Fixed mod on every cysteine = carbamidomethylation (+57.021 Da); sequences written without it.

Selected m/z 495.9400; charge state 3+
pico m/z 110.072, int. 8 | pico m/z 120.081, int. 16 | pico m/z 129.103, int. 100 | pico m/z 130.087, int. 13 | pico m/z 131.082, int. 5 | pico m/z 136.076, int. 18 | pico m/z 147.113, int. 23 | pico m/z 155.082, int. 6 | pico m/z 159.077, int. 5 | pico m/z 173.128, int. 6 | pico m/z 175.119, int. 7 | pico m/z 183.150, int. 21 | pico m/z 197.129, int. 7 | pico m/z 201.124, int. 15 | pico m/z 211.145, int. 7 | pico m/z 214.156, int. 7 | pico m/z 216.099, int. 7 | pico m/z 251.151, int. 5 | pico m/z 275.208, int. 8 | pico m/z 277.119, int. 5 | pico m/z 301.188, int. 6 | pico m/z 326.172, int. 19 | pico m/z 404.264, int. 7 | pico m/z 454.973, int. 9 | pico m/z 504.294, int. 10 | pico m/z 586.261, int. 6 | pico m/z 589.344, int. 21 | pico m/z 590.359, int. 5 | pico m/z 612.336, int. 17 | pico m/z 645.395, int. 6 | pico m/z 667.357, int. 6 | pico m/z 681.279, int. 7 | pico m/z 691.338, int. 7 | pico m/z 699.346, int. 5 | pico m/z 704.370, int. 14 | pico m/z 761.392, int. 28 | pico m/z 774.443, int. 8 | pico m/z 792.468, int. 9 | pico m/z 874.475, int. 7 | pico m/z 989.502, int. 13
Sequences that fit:
1) GTKPIDLGN(deam)GQTRK (prob. 0.98)
PTMs: deamidation on N9; Chemical formula: C62H108N20O22; Precursor mass error: +2.3 ppm; From protein: Fumarylacetoacetase (FAH, P16930); Position in protein: 369-382; Order taken from the database: G1-T2, K3-I5, G10-Q11, T12-R13
Peaks accounted for: 129.10 y1-H2O, 130.09 y1-NH3, 131.08 a2, 147.11 y1, 159.08 b2, 326.17 PID internal, 404.26 y3, 589.34 y5, 612.34 b6, 704.37 y6, 761.39 y7, 874.48 y8, 989.50 y9

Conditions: Sample source (organism): Homo sapiens. Sample details: strain: HEK293T; material: cells; method: Q Exactive, data-dependent MS/MS. Proteins were digested with trypsin. Frag. method: HCD.